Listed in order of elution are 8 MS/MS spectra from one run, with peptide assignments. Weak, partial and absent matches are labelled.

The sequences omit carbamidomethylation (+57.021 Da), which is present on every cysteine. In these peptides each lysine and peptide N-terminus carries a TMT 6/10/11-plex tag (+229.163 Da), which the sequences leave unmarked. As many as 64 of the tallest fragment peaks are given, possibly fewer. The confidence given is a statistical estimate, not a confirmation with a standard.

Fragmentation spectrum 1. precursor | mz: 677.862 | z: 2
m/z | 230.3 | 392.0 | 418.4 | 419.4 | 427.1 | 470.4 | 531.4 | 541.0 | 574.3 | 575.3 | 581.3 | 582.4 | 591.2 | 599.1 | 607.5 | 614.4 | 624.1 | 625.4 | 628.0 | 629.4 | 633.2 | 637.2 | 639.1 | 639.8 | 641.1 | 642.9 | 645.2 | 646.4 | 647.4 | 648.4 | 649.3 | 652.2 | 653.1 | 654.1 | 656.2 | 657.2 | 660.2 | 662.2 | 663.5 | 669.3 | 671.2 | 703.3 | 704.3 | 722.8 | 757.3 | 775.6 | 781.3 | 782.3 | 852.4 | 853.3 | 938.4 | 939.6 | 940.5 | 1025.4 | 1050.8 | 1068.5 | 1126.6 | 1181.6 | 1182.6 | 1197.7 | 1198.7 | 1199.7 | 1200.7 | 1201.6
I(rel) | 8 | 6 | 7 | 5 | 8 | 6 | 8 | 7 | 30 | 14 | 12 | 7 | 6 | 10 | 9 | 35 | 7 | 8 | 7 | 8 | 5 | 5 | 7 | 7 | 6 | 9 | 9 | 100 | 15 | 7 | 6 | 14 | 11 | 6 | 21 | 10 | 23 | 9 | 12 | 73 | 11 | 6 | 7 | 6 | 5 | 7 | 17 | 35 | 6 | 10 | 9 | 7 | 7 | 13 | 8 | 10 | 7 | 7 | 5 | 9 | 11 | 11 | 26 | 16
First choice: TSYAQ(+0.98)ASQLR
Chance of being right: 0.98
Modifications: deamidation on Q5
Molecular formula: C55[13C]4H96N15[15N]O20
Stretches of unproven order: T1-Y3, S7-R10
Identified fragments: y5 (574.3) | y6 (703.3) | b3 (581.3) | b4 (652.2) | b5 (781.3) | b6 (852.4) | y7-NH3 (757.3) | y5 13C (575.3)

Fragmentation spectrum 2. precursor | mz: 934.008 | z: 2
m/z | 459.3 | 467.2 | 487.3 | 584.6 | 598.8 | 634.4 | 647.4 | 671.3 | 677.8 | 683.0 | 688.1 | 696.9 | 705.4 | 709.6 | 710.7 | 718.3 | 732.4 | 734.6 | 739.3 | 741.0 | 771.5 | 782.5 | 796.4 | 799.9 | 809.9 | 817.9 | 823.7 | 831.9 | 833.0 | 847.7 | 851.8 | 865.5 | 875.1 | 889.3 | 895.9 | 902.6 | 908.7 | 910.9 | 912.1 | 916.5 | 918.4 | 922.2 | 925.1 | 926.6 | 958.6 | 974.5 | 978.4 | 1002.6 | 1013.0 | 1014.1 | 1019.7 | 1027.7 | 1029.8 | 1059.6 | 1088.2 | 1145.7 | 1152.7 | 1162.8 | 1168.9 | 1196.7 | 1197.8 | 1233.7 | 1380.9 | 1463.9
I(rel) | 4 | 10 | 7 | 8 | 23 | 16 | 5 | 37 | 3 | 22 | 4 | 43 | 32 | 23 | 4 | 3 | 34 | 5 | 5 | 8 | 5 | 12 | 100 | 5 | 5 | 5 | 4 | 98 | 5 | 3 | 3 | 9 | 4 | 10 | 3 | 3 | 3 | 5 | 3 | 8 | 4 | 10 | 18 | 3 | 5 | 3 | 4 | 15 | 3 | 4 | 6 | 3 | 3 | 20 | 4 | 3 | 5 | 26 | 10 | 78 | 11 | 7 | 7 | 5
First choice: SGLFAPSLGHPVAQAW
Chance of being right: 0.99
Modifications: only the fixed ones
Molecular formula: C85[13C]4H132N21[15N]O22
Stretches of unproven order: S1-L3, P6-S7, P11-V12
Identified fragments: y6 (671.3) | y8 (865.5) | y12 (1233.7) | y13 (1380.9) | b3 (487.3) | b4 (634.4) | b5 (705.4) | b7 (889.3) | b8 (1002.6) | b9 (1059.6) | b10 (1196.7) | b10^2 (598.8) | b12^2 (696.9) | b13 (1463.9) | b13^2 (732.4) | b14^2 (796.4) | b15^2 (831.9) | y11-NH3 (1145.7) | a3 (459.3) | prec-H2O^2 (925.1) | b10 13C (1197.8)

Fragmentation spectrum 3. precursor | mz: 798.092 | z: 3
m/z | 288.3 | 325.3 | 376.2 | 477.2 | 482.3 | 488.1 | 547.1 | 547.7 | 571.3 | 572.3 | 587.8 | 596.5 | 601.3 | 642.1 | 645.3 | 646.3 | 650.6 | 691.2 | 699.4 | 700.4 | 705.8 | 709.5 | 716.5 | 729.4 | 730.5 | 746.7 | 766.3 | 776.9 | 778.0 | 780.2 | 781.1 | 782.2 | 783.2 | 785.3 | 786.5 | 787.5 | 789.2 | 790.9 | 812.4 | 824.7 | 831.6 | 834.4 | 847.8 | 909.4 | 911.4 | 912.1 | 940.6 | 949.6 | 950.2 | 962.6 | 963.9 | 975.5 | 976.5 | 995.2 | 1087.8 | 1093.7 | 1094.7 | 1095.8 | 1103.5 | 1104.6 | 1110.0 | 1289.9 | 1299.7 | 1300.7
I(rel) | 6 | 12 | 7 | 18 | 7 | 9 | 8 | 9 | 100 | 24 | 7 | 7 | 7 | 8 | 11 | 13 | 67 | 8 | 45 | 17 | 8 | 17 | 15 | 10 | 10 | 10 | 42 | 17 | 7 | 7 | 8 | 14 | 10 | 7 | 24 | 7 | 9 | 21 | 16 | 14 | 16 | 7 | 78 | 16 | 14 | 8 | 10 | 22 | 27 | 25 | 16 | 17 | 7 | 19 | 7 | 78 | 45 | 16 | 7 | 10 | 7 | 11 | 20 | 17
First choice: ITTTQGMMPVQYIQPGQ(+0.98)IR
Chance of being right: 0.95
Modifications: deamidation on Q17
Molecular formula: C102[13C]4H175N26[15N]O31S2
Stretches of unproven order: I1-T4, Q5-G6, P9-V10, P15-Q17
Identified fragments: y2 (288.3) | y5 (571.3) | y6 (699.4) | y7 (812.4) | y8 (975.5) | y9 (1103.5) | y11 (1299.7) | y11^2 (650.6) | b4 (646.3) | b6 (831.6) | b7 (962.6) | b8 (1093.7) | b10 (1289.9) | b10^2 (645.3) | b11^2 (709.5) | b12^2 (790.9) | b13^2 (847.8) | b14^2 (911.4) | b18^2 (1110.0) | y5 13C (572.3) | y6 13C (700.4) | y8 13C (976.5) | b8 13C (1094.7) | y11 13C (1300.7)

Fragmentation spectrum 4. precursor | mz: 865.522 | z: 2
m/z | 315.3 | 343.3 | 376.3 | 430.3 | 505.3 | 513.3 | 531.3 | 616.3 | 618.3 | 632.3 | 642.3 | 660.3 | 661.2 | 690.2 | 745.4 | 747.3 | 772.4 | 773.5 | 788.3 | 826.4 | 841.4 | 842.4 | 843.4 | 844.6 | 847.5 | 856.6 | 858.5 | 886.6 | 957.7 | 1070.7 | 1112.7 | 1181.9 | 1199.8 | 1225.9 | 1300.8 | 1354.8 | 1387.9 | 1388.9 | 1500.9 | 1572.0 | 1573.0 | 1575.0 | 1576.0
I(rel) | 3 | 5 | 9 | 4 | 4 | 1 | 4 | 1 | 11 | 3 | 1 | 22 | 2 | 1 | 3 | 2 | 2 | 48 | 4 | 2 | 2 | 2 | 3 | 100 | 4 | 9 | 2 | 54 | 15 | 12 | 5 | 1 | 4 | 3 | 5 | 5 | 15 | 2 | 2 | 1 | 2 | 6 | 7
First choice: ISTQ(+0.98)LIPELEK
Chance of being right: 0.99
Modifications: deamidation on Q4
Molecular formula: C73[13C]8H138N14[15N]2O24
Stretches of unproven order: P7-E8
Identified fragments: y1 (376.3) | y2 (505.3) | y3 (618.3) | y5 (844.6) | y6 (957.7) | y7 (1070.7) | y8 (1199.8) | y9 (1300.8) | y10 (1387.9) | b1 (343.3) | b2 (430.3) | b3 (531.3) | b4 (660.3) | b5 (773.5) | b6 (886.6) | b8 (1112.7) | b9 (1225.9) | b10 (1354.8) | a1 (315.3) | a4 (632.3) | prec-H2O^2 (856.6) | b4 13C (661.2) | y10 13C (1388.9)

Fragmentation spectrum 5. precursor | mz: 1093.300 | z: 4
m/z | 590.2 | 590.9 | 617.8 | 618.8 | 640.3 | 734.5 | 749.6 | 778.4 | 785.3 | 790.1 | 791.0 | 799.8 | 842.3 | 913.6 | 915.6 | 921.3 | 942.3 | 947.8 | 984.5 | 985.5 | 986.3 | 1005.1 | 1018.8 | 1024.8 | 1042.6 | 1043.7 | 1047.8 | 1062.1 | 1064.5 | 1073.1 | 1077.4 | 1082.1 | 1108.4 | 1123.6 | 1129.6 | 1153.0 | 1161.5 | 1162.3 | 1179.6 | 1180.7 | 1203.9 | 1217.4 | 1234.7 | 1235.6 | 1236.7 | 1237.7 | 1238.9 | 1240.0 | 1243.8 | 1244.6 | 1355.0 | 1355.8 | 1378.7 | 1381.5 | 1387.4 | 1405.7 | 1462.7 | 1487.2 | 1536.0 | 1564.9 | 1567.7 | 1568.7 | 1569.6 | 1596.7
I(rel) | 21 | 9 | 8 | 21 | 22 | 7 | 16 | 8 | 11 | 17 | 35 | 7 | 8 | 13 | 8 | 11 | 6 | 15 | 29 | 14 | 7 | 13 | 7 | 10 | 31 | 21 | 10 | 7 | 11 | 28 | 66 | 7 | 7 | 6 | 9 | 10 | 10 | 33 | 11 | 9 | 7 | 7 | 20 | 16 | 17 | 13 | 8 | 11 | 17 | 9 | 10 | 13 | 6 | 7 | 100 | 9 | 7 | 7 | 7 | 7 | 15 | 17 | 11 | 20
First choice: LQELEAEHGPYTPAQ(+0.98)AEIDYQM(+15.99)YLVHINTEYTK
Chance of being right: 0.60
Runners-up: LQELEAEHGPYTPAQAEIDYQM(+15.99)YLVHINTEYTK via the M+1 peak (0.15); LQELEAEHGPYTPAQAEIDYQ(+0.98)M(+15.99)YLVHINTEYTK (0.10)
Identified fragments for the first candidate: y3 (640.3) | y6 (984.5) | y8 (1234.7) | y8^2 (617.8) | y14^2 (1024.8) | y15^2 (1082.1) | y21^2 (1387.4) | y24^2 (1567.7) | y25^2 (1596.7) | b6 (913.6) | b7 (1042.6) | b8 (1179.6) | b8^2 (590.2) | b9 (1236.7) | b9^2 (618.8) | b19^2 (1162.3) | b20^2 (1243.8) | b22^2 (1381.5) | b23^2 (1462.7) | b25^2 (1568.7) | y16-H2O^2 or b27^3 (1129.6) | y6 13C (985.5) | b7 13C (1043.7) | b8 13C (1180.7) | y8 13C (1235.6) | b9 13C (1237.7)

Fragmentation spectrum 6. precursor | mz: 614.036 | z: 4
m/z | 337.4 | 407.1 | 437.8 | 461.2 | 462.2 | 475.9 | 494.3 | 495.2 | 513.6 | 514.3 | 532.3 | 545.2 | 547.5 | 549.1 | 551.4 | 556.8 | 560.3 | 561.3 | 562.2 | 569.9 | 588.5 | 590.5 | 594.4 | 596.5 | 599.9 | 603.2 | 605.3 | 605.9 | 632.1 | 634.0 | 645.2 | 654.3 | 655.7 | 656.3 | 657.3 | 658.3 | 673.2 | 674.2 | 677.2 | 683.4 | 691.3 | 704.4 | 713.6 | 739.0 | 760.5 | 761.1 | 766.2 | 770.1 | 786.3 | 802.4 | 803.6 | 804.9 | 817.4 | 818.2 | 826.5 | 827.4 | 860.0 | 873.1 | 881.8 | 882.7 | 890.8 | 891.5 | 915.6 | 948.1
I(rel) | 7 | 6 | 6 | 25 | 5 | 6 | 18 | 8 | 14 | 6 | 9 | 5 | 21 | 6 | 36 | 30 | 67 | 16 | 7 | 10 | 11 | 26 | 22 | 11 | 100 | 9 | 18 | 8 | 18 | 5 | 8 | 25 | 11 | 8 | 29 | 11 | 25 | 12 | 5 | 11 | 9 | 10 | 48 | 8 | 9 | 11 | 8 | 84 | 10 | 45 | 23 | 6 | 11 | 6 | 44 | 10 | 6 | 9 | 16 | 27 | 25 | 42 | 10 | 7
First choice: no confident match

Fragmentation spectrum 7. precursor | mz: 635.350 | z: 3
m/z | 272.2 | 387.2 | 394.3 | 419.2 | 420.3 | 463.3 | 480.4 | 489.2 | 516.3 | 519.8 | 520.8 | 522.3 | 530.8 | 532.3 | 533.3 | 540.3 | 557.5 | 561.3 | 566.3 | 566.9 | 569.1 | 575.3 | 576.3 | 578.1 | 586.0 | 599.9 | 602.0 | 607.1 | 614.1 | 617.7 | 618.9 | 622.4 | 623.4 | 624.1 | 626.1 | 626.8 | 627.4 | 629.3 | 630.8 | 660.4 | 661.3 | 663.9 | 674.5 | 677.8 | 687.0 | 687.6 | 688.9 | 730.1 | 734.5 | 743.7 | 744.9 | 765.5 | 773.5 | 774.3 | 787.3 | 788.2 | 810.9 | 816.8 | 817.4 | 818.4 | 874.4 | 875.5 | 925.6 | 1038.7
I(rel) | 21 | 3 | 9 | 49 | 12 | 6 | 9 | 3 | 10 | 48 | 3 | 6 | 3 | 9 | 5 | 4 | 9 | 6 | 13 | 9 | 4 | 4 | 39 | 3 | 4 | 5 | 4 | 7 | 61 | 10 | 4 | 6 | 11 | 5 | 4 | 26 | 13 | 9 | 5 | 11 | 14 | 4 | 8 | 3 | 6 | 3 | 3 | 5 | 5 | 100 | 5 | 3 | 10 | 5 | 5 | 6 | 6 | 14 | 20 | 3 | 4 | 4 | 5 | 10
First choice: N(+0.98)DTLLGDATIQLFPR
Chance of being right: 0.95
Modifications: deamidation on N1
Molecular formula: C82[13C]4H139N20[15N]O27
Stretches of unproven order: N1-T3, A8-T9, P14-R15
Identified fragments: y2 (272.2) | y3 (419.2) | y4 (532.3) | y5 (660.4) | y6 (773.5) | y9^2 (530.8) | b3 (561.3) | b4 (674.5) | b5^2 (394.3) | b7^2 (480.4) | b9^2 (566.3) | b11^2 (687.0) | b12^2 (743.7) | b13^2 (816.8) | b9-H2O^2 (557.5) | b10-H2O^2 (614.1) | y3 13C (420.3) | y6 13C (774.3)

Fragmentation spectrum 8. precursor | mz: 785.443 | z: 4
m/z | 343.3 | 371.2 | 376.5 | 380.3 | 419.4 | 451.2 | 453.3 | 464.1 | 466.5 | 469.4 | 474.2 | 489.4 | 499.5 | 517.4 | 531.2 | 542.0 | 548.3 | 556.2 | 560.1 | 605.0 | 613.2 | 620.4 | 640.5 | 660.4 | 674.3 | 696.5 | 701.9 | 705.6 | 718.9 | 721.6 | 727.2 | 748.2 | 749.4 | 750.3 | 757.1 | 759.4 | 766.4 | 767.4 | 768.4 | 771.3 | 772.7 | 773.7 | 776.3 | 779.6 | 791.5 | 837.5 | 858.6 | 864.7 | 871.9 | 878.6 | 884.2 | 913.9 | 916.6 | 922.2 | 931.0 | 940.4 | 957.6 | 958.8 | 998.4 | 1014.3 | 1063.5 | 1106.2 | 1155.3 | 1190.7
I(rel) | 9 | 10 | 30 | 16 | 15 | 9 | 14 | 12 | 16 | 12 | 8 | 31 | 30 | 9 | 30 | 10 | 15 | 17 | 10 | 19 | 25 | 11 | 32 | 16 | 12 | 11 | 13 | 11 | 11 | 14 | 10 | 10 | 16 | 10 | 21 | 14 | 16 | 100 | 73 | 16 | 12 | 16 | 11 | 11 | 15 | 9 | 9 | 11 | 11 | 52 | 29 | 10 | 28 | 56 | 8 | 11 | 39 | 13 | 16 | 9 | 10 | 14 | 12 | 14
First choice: VVAM(+15.99)IAPAILANFPGSVEQFYNALK via the M+1 peak
Chance of being right: 0.98
Modifications: oxidation on M4
Molecular formula: C141[13C]8H235N31[15N]2O38S
Stretches of unproven order: V1-A3, M4-I5, A6-P7, A8-L10, P14-F20, N22-A23
Identified fragments: y1 (376.5) | y2 (489.4) | y4 (674.3) | y5 (837.5) | y12^2 (791.5) | y14^2 (922.2) | y15^2 (957.6) | y18^2 (1106.2) | b3 (499.5) | b5 (759.4) | b12^2 (705.6)

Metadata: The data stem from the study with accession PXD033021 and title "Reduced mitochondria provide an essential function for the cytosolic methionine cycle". Sample origin: Paratrimastix pyriformis. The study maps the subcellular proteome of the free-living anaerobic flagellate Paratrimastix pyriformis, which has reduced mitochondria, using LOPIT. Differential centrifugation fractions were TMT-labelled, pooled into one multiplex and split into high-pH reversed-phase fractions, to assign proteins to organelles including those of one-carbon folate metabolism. Recorded for this sample: material: cells; tmt channels: differential centrifugation subcellular fractions (LOPIT). Proteins were proteolysed with trypsin. Setup: Orbitrap Fusion, CID. Expect fragment mass errors of up to 0.5 m/z.